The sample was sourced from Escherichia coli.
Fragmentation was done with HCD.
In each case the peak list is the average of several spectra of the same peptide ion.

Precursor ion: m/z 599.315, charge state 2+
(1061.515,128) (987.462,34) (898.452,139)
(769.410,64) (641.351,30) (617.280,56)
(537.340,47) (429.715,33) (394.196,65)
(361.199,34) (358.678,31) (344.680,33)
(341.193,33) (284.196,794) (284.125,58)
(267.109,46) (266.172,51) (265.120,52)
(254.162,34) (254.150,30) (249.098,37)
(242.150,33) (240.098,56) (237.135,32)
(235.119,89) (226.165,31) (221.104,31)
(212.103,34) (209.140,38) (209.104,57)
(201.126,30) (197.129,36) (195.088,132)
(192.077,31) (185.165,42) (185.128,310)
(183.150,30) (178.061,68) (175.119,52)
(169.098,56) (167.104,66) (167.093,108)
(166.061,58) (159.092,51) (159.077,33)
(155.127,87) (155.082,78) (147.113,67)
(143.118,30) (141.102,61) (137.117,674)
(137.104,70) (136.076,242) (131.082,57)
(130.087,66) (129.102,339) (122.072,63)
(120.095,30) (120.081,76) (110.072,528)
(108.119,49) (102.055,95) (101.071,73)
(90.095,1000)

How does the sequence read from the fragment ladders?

The precursor sits at m/z 599.315 with charge 2+, so the neutral mass is 1196.615 Da.

The y ions, taken from the C-terminus, build up from water plus a proton (19.018):
y1 185.128: +166.110 = R(+10.01)
y2 284.196: +99.068 = V
y(n) 641.351: +357.155 = an unresolved gap
y(n) 769.410: +128.059 = Q
y(n) 898.452: +129.042 = E
y(n) 1061.515: +163.063 = Y
The last y ion falls 136.11 short of MH+, which corresponds to K(+8.01)

Partial sequence: K[Label:13C(6)15N(2)]YEQ<357.155>VR[Label:13C(6)15N(4)].

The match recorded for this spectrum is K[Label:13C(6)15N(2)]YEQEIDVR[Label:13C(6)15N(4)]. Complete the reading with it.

Gap 357.155 -> EID (357.154)
Peptide mass: 1196.616 Da (calculated).

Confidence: very high
Peak labels:
- 101.071: immonium Q
- 102.055: immonium E
- 136.076: immonium Y
- 185.128: y1
- 284.196: y2
- 641.351: y5
- 769.410: y6
- 898.452: y7
- 1061.515: y8